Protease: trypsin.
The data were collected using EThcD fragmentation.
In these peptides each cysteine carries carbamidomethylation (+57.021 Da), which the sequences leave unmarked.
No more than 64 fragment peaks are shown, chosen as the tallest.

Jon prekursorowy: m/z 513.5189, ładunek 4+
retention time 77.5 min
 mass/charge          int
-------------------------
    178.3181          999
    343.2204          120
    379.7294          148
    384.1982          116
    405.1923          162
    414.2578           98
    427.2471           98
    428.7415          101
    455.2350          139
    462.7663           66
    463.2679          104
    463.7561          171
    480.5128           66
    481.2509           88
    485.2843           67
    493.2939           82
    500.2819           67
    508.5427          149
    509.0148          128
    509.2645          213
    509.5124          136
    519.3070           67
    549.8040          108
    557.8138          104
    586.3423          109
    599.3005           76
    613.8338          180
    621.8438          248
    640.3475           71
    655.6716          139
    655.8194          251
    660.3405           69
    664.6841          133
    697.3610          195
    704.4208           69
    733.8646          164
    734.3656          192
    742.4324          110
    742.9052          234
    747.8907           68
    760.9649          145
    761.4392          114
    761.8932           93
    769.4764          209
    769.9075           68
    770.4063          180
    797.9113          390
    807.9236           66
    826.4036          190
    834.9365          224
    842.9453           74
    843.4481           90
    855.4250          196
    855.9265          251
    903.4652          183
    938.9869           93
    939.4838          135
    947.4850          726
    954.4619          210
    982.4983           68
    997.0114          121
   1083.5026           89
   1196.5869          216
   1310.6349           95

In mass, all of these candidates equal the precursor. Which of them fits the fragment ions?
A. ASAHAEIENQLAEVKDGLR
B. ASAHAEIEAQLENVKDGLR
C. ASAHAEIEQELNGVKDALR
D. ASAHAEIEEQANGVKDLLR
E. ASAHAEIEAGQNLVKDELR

Candidate C, ASAHAEIEQELNGVKDALR.

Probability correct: 0.99
Fragment assignments:
| m/z | ion |
|---|---|
| 343.22 | z3 |
| 379.73 | y7 2+ |
| 384.20 | c4 |
| 405.19 | b8 2+ |
| 428.74 | z8 2+ |
| 455.24 | c5 |
| 485.28 | z9 2+ |
| 493.29 | y9 2+ |
| 509.01 | p-H2O 4+ |
| 509.26 | p-NH3 4+ |
| 509.51 | p-NH3 4+ M+1 |
| 549.80 | z10 2+ |
| 557.81 | y10 2+ |
| 586.34 | z5 |
| 613.83 | z11 2+ |
| 621.84 | y11 2+ |
| 655.82 | c12 2+ |
| 697.36 | c7 |
| 733.86 | c14 2+ |
| 734.37 | c14 2+ M+1 |
| 742.43 | z7 |
| 742.91 | y13 2+ |
| 797.91 | c15 2+ |
| 826.40 | c8 |
| 834.94 | z15 2+ |
| 842.95 | y15 2+ |
| 843.45 | y15 2+ M+1 |
| 855.43 | c16 2+ |
| 855.93 | c16 2+ M+1 |
| 903.47 | z16 2+ |
| 947.49 | c18 2+ |
| 954.46 | c9 |
| 982.50 | z18 2+ |
| 1083.50 | c10 |
| 1196.59 | c11 |
| 1310.63 | c12 |